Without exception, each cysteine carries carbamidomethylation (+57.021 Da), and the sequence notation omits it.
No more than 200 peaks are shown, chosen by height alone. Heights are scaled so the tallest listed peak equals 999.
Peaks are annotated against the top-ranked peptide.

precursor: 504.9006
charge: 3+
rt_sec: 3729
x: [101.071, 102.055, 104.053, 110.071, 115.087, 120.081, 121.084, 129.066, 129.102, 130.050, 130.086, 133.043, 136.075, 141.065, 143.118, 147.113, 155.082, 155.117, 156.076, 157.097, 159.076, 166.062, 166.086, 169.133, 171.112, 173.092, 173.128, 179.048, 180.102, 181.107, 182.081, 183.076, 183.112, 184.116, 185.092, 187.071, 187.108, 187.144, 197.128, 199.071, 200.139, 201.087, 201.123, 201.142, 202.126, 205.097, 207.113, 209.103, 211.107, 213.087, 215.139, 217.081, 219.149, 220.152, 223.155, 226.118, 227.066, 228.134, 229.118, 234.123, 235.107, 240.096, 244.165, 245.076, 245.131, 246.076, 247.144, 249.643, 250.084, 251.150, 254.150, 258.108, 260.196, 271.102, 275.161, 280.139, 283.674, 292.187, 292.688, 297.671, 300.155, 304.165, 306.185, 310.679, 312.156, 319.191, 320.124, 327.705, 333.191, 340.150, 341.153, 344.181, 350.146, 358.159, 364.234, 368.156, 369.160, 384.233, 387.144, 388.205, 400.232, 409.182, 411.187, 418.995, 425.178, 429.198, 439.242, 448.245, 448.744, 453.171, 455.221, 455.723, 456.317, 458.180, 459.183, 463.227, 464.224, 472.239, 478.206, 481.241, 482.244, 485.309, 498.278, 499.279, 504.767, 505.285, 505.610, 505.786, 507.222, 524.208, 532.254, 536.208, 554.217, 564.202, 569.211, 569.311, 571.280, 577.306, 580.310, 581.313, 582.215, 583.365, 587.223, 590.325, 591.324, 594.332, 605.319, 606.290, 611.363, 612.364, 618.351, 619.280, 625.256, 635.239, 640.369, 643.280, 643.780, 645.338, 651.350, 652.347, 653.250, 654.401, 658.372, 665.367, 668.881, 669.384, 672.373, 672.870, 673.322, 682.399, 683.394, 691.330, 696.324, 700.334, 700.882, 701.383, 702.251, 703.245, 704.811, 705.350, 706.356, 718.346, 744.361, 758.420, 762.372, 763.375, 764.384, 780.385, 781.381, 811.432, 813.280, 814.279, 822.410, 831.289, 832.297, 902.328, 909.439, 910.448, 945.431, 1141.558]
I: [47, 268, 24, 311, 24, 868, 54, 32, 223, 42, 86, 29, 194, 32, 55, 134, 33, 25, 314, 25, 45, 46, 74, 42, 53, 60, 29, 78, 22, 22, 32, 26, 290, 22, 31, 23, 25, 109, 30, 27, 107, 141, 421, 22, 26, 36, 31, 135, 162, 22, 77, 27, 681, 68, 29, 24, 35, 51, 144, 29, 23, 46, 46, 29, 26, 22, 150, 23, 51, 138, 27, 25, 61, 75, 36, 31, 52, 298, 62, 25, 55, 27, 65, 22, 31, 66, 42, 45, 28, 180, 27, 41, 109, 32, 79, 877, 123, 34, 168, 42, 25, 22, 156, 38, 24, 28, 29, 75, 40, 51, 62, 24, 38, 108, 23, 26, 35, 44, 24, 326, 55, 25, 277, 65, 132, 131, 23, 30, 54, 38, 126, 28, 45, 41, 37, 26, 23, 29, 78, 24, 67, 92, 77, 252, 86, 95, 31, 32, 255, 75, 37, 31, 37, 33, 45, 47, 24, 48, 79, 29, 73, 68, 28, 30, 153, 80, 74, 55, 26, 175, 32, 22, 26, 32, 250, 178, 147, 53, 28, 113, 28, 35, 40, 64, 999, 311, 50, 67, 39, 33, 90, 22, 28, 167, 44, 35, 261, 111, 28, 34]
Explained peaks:
- 110.07: imm H
- 498.28: b(4)
- 102.06: imm E
- 909.44: b(8)-NH3
- 611.36: b(5)
- 682.40: b(6)
- 387.14: y(3)
- 831.29: y(7)
- 211.11: b(2)-NH3
- 702.25: y(6)
- 910.45: b(8)-NH3 isotope
- 458.18: y(4)
- 200.14: a(2)
- 594.33: b(5)-NH3
- 583.37: a(5)
- 813.28: y(7)-H2O
- 179.05: y(1)
- 587.22: y(5)
- 612.36: b(5) isotope
- 654.40: a(6)
- 499.28: b(4) isotope
- 306.19: b(5) 2+
- 455.22: b(8)-NH3 2+
- 453.17: internal DEAH
- 228.13: b(2)
- 250.08: y(2)
- 643.28: y(11) 2+
- 832.30: y(7) isotope
- 569.21: y(5)-H2O
- 902.33: y(8)
- 384.23: b(3)
- 280.14: internal AHA
- 665.37: b(6)-NH3
- 133.04: imm C(cam)
- 333.19: b(6)-NH3 2+
- 429.20: internal LAED
- 297.67: b(5)-NH3 2+
- 643.78: y(11) 2+ isotope
- 455.72: b(8)-NH3 2+ isotope
- 249.64: b(4) 2+
- 459.18: y(4) isotope
- 201.14: a(2) isotope
- 814.28: y(7)-H2O isotope
- 409.18: internal EAHA
Best hit: NLRNLAEDEAHAC
P(correct): 0.99
PTMs: only the fixed ones
Monoisotopic mass: 1511.6787 Da
Bond coverage: 11 of 12
Protein's organism: Homo sapiens
Specificity: one end was not made by the enzyme
Stretches of unproven order: N1-L2

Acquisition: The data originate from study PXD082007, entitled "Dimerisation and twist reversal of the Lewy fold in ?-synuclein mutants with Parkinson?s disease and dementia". Sample species: Homo sapiens. Sample conditions: material: brain; extract: sarkosyl-insoluble fraction; method: label-free LC-MS/MS, Q Exactive Plus. Proteolytic enzyme: trypsin. For these spectra the fragmentation method was HCD.